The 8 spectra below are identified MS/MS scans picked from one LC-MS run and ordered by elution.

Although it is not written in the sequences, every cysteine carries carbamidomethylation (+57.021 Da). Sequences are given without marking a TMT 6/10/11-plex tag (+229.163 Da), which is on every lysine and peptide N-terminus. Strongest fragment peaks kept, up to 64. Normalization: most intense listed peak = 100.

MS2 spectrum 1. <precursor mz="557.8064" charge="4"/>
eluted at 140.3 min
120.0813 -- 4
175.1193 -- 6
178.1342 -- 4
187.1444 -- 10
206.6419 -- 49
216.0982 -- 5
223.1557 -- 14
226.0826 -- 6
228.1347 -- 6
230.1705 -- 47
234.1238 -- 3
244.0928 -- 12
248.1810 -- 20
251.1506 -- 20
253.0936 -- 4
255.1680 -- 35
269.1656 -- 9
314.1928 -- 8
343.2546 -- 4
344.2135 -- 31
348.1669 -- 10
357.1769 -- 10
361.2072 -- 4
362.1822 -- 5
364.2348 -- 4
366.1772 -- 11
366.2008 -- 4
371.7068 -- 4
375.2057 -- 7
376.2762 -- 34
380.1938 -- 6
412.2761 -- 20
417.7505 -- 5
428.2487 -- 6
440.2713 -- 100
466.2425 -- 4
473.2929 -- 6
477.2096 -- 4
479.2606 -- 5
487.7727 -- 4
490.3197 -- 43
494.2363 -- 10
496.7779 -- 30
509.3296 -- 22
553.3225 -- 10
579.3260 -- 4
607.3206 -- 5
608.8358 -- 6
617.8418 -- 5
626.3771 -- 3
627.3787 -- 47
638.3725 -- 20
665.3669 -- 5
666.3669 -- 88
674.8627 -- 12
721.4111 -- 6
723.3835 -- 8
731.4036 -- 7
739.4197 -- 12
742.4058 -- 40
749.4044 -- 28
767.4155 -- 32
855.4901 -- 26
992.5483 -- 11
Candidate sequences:
* D[Dehydrated]LPETLNELHLDHNK: fairly high
Calculated mass: 2227.2003 Da
Neutral mass: 2227.196 Da
Identified fragments:
y(1)	376.2762
y(2)	490.3197
y(3)	627.3787
y(3)^2	314.1928
y(4)	742.4058
y(4)^2	371.7068
y(5)	855.4901
y(5)^2	428.2487
y(6)	992.5483
y(6)^2	496.7779
y(7)^2	553.3225
y(8)^2	617.8418
y(9)^2	674.8627
y(10)^2	731.4036
b(2)	440.2713
b(4)	666.3669
b(5)	767.4155
y(2)-NH3	473.2929
y(6)-H2O^2	487.7727
y(8)-H2O^2	608.8358
b(5)-H2O	749.4044
a(2)	412.2761
a(3)	509.3296
a(4)	638.3725
a(5)	739.4197
internal NE-CO	216.0982
internal LH-CO	223.1557
internal NE-H2O	226.0826
internal LN	228.1347
internal NE	244.0928
internal LH	251.1506
internal DH	253.0936
internal LNE	357.1769
internal ELH-H2O	362.1822
internal LHL	364.2348
internal HLD	366.1772
internal ELH	380.1938
internal LHLD	479.2606
internal NELH	494.2363
cleaved tag	230.1705

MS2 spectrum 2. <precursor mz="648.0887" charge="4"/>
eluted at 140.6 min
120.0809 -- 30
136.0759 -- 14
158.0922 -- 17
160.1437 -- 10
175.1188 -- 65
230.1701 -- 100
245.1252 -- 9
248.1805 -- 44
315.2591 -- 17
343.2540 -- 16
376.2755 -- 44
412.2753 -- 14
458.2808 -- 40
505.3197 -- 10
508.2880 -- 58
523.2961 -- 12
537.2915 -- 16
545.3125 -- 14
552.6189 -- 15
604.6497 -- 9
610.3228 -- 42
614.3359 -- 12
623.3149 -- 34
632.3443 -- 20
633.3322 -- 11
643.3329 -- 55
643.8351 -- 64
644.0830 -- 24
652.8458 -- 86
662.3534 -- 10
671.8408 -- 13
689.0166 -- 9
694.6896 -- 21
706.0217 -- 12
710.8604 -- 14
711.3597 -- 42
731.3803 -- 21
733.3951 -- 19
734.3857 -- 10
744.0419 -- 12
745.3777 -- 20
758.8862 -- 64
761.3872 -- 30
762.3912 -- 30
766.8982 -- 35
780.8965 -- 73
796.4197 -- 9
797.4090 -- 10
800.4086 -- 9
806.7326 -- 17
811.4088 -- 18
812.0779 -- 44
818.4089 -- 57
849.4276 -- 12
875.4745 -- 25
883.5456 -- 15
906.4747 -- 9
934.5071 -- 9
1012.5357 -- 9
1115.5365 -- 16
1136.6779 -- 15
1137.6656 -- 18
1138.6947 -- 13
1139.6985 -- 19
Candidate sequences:
* IDSSEGVRPDGFAHIRDFVSR: high
Calculated mass: 2588.3298 Da
Neutral mass: 2588.326 Da
Identified fragments:
y(1)	175.1188
y(4)	508.2880
y(5)	623.3149
y(11)^2	652.8458
y(13)^2	758.8862
y(16)^3	610.3228
y(19)^3	711.3597
b(1)	343.2540
b(2)	458.2808
b(3)	545.3125
b(4)	632.3443
b(5)	761.3872
b(6)	818.4089
b(8)^2	537.2915
b(10)^2	643.3329
b(11)^2	671.8408
b(12)^2	745.3777
b(13)^2	780.8965
b(14)^2	849.4276
b(17)^3	694.6896
y(1)-NH3	158.0922
y(2)-NH3	245.1252
y(6)-NH3	762.3912
y(7)-NH3	875.4745
y(8)-NH3	1012.5357
y(16)-NH3^2	906.4747
y(20)-NH3^2	1115.5365
b(4)-H2O	614.3359
a(1)	315.2591
a(5)	733.3951
precursor-NH3^4	643.8351
imm. F	120.0809
cleaved tag	230.1701
precursor-NH3^4 iso1	644.0830

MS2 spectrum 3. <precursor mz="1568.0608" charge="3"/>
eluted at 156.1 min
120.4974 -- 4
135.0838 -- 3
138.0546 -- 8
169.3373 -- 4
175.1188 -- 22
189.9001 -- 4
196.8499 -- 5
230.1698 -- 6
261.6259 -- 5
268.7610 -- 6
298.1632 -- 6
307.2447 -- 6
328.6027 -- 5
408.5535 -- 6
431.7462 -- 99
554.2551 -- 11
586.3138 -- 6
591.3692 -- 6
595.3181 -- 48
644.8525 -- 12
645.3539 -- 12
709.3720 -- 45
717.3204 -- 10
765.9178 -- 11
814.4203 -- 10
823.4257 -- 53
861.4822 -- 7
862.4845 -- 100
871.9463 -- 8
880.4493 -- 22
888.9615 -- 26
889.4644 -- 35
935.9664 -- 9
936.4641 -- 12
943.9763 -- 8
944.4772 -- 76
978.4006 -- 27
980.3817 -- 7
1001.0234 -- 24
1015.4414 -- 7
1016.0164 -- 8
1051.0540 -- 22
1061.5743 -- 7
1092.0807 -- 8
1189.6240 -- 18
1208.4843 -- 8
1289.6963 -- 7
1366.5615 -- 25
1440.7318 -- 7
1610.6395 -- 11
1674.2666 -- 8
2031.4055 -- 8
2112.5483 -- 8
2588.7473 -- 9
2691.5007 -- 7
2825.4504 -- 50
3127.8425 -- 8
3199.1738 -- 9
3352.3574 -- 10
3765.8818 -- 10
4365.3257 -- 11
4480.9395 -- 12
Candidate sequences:
* KCDPTEVELDNQIVTATQSNICDEDSATETCYTYDR isolated at M+2: fairly high
Calculated mass: 4699.1253 Da
Neutral mass: 4701.161 Da (M+2 peak)
Identified fragments:
y(1)	175.1188
y(4)	554.2551
y(5)	717.3204
y(7)	978.4006
y(9)	1208.4843
y(11)	1366.5615
y(13)	1610.6395
b(3)	862.4845
b(3)^2	431.7462
b(6)	1189.6240
b(6)^2	595.3181
b(7)^2	644.8525
b(8)^2	709.3720
b(9)^2	765.9178
b(10)^2	823.4257
b(11)^2	880.4493
b(12)^2	944.4772
b(13)^2	1001.0234
b(6)-H2O^2	586.3138
b(10)-H2O^2	814.4203
b(11)-NH3^2	871.9463
b(12)-NH3^2	935.9664
b(15)-H2O^2	1092.0807
cleaved tag	230.1698
b(7)^2 iso1	645.3539
b(12)-NH3^2 iso1	936.4641

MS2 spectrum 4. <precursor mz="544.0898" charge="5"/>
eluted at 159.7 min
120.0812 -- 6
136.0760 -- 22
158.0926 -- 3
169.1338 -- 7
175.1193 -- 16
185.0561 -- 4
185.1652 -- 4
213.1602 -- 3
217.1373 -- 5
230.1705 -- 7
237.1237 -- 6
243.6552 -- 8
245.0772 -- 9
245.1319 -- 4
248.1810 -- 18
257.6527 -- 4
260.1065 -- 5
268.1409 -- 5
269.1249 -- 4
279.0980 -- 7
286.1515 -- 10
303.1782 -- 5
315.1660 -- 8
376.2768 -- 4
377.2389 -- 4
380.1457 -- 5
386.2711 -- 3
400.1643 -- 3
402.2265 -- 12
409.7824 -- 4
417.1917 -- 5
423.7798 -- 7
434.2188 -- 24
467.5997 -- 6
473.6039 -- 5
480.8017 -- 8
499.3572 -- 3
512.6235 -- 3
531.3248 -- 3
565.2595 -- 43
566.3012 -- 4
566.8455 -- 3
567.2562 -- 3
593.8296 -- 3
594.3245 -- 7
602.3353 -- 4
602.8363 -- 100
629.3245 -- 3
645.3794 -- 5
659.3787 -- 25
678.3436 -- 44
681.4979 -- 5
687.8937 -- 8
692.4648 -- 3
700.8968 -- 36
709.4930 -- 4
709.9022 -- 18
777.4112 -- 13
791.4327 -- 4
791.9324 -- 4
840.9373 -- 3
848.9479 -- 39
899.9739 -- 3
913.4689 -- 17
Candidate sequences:
* RIPIHNEDITYDELVLMMQR isolated at M+1: high
Calculated mass: 2714.4087 Da
Neutral mass: 2715.413 Da (M+1 peak)
Identified fragments:
y(1)	175.1193
y(2)	303.1782
y(3)	434.2188
y(4)	565.2595
y(5)	678.3436
y(6)	777.4112
b(1)	386.2711
b(2)	499.3572
b(4)	709.4930
b(5)^2	423.7798
b(6)^2	480.8017
b(8)^2	602.8363
b(8)^3	402.2265
b(9)^2	659.3787
b(10)^2	709.9022
b(10)^3	473.6039
b(11)^2	791.4327
b(12)^2	848.9479
b(12)^3	566.3012
b(13)^2	913.4689
y(1)-NH3	158.0926
y(2)-NH3	286.1515
y(3)-NH3	417.1917
b(4)-NH3	692.4648
b(8)-H2O^2	593.8296
b(8)-NH3^2	594.3245
b(10)-H2O^2	700.8968
a(4)	681.4979
internal LV-CO	185.1652
internal LV	213.1602
internal LM-CO	217.1373
internal ED	245.0772
internal LM	245.1319
internal MQ	260.1065
internal YD	279.0980
internal TYD	380.1457
imm. Y	136.0760
cleaved tag	230.1705
b(11)^2 iso1	791.9324

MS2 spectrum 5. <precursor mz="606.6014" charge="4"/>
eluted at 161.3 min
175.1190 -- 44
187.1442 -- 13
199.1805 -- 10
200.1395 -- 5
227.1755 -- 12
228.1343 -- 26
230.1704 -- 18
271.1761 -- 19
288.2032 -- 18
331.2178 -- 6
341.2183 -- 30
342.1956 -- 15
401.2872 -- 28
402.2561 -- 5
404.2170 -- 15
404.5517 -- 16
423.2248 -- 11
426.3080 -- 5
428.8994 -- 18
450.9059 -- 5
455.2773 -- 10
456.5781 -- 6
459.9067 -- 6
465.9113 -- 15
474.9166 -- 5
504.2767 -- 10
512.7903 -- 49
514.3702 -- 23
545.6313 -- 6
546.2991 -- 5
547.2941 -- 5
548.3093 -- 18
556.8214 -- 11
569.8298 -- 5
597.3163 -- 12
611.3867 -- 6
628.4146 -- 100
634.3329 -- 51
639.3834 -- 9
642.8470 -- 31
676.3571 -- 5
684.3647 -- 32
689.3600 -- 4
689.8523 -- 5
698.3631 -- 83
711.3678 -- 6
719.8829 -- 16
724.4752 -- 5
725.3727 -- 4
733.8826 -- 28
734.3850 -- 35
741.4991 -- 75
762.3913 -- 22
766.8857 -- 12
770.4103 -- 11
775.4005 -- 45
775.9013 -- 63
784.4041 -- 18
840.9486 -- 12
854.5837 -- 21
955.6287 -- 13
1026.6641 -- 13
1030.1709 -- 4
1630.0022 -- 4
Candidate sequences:
* TATLRHDADGQATLLNLLLR isolated at M+2: high
Calculated mass: 2420.3702 Da
Neutral mass: 2422.376 Da (M+2 peak)
Identified fragments:
y(1)	175.1190
y(2)	288.2032
y(3)	401.2872
y(4)	514.3702
y(5)	628.4146
y(6)	741.4991
y(7)	854.5837
y(8)	955.6287
y(9)	1026.6641
b(1)	331.2178
b(2)	402.2561
b(6)^2	455.2773
b(7)^2	512.7903
b(7)^3	342.1956
b(8)^2	548.3093
b(9)^3	404.2170
b(10)^2	634.3329
b(10)^3	423.2248
b(11)^2	698.3631
b(11)^3	465.9113
b(12)^2	733.8826
b(13)^2	784.4041
b(14)^2	840.9486
y(2)-NH3	271.1761
y(5)-NH3	611.3867
y(6)-NH3	724.4752
b(7)-NH3^2	504.2767
b(11)-H2O^2	689.3600
b(11)-NH3^2	689.8523
b(12)-NH3^2	725.3727
b(13)-H2O^2	775.4005
internal LL-CO	199.1805
internal LN-CO	200.1395
internal LL	227.1755
internal LN	228.1343
internal LLN	341.2183
cleaved tag	230.1704
b(9)^3 iso1	404.5517
b(12)^2 iso1	734.3850
b(13)-H2O^2 iso1	775.9013

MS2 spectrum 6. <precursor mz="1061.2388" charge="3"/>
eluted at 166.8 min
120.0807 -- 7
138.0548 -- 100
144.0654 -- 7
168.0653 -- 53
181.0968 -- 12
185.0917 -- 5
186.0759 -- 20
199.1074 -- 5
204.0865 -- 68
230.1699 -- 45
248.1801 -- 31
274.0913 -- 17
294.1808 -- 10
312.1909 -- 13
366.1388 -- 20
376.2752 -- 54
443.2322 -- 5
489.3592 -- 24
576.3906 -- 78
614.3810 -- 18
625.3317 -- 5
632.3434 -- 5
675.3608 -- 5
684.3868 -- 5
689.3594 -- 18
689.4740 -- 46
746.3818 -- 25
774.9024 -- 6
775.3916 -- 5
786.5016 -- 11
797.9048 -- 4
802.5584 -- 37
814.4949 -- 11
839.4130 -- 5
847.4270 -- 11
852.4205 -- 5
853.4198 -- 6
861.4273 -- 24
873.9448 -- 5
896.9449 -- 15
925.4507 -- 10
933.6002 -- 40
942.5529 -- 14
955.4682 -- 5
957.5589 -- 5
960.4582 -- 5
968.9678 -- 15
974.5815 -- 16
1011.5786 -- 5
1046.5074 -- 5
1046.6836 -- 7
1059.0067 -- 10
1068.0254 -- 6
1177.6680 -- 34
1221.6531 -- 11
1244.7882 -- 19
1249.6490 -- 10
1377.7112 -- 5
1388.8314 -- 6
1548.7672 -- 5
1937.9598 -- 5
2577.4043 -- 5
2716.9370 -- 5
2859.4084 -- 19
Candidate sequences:
* RVESIQCFQNTEAGSPTIMLLSLK isolated at M+1: high
Calculated mass: 3179.7088 Da
Neutral mass: 3180.695 Da (M+1 peak)
Identified fragments:
y(1)	376.2752
y(2)	489.3592
y(3)	576.3906
y(4)	689.4740
y(5)	802.5584
y(6)	933.6002
y(7)	1046.6836
y(9)	1244.7882
y(11)	1388.8314
b(3)	614.3810
b(5)	814.4949
b(6)	942.5529
b(8)	1249.6490
b(8)^2	625.3317
b(9)	1377.7112
b(9)^2	689.3594
b(10)^2	746.3818
b(12)^2	861.4273
b(13)^2	896.9449
b(14)^2	925.4507
b(15)^2	968.9678
b(17)^2	1068.0254
b(4)-NH3	684.3868
b(12)-H2O^2	852.4205
b(15)-NH3^2	960.4582
b(17)-H2O^2	1059.0067
a(5)	786.5016
a(8)	1221.6531
internal PT-H2O	181.0968
internal SP	185.0917
internal PT	199.1074
internal PTI-H2O	294.1808
internal PTI	312.1909
internal PTIM	443.2322
imm. F	120.0807
cleaved tag	230.1699

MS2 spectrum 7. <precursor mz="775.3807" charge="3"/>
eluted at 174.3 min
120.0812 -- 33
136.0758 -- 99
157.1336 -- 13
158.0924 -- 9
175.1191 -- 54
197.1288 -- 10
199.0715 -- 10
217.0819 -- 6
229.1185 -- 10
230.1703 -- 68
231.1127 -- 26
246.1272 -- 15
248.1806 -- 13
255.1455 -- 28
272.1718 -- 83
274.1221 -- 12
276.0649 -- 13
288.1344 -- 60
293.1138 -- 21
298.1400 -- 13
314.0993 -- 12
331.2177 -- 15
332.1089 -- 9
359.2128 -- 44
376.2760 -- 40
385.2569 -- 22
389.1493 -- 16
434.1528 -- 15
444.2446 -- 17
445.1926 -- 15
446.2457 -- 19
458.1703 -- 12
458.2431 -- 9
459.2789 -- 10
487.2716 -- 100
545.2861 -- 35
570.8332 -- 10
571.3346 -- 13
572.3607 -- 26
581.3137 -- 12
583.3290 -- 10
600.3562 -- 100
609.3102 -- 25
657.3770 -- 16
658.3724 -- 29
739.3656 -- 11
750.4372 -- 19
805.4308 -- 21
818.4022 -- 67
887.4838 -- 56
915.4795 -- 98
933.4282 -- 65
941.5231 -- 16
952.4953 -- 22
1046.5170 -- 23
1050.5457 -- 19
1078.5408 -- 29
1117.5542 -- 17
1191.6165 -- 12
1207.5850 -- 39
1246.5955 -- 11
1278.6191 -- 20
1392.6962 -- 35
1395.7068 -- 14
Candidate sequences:
* EQLGE[Dehydrated]FYEALDCLCIPR: fairly high
Calculated mass: 2323.1180 Da
Neutral mass: 2323.120 Da
Identified fragments:
y(1)	175.1191
y(2)	272.1718
y(3)	385.2569
y(4)	545.2861
y(5)	658.3724
y(6)	818.4022
y(7)	933.4282
y(8)	1046.5170
y(9)	1117.5542
y(10)	1246.5955
b(1)	359.2128
b(2)	487.2716
b(3)	600.3562
b(4)	657.3770
b(6)	915.4795
b(7)	1078.5408
b(8)	1207.5850
b(9)	1278.6191
y(1)-NH3	158.0924
y(2)-NH3	255.1455
b(3)-NH3	583.3290
a(1)	331.2177
a(2)	459.2789
a(3)	572.3607
a(6)	887.4838
a(7)	1050.5457
internal LD	229.1185
internal CL-CO	246.1272
internal CL	274.1221
internal DC	276.0649
internal YE	293.1138
internal LDC	389.1493
internal CLC	434.1528
imm. F	120.0812
imm. Y	136.0758
cleaved tag	230.1703

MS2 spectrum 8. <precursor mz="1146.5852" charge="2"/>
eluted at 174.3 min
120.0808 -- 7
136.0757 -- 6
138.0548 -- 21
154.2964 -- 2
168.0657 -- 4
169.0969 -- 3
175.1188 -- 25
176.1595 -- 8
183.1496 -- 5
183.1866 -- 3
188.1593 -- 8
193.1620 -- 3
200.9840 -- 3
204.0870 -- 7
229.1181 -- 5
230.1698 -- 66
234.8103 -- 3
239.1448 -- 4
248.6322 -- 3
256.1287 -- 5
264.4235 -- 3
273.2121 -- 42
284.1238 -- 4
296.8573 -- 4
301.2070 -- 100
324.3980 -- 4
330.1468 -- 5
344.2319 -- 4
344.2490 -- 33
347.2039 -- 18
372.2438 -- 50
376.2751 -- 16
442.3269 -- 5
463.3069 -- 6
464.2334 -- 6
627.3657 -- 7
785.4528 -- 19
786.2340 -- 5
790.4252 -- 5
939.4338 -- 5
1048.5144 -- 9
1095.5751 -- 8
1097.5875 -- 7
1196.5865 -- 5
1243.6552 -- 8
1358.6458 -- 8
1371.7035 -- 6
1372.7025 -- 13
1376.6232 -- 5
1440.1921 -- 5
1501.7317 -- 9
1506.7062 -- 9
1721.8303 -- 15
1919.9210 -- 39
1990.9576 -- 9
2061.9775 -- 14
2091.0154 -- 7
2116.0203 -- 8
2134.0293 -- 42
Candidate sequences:
* AAPTGYEEFYFPLVEATR isolated at M+2: high
Calculated mass: 2289.1520 Da
Neutral mass: 2291.156 Da (M+2 peak)
Identified fragments:
y(1)	175.1188
y(3)	347.2039
y(7)	785.4528
y(9)	1095.5751
y(11)	1371.7035
b(1)	301.2070
b(2)	372.2438
b(5)	627.3657
b(6)	790.4252
b(8)	1048.5144
b(10)	1358.6458
a(1)	273.2121
a(2)	344.2490
internal AP	169.0969
internal VE	229.1181
internal PTG	256.1287
imm. F	120.0808
imm. Y	136.0757
cleaved tag	230.1698
y(11) iso1	1372.7025

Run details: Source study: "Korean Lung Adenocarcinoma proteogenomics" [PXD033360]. The biological source of the sample is Homo sapiens. Conditions of this sample: material: lung tissue; clinical group: never-smoker lung adenocarcinoma without EGFR or ALK alteration; extract: tryptic peptides, high-pH reversed-phase fraction, global proteome; fraction: 17. For digestion, trypsin was used. For these measurements the instrument was Q Exactive and fragmentation was done by HCD.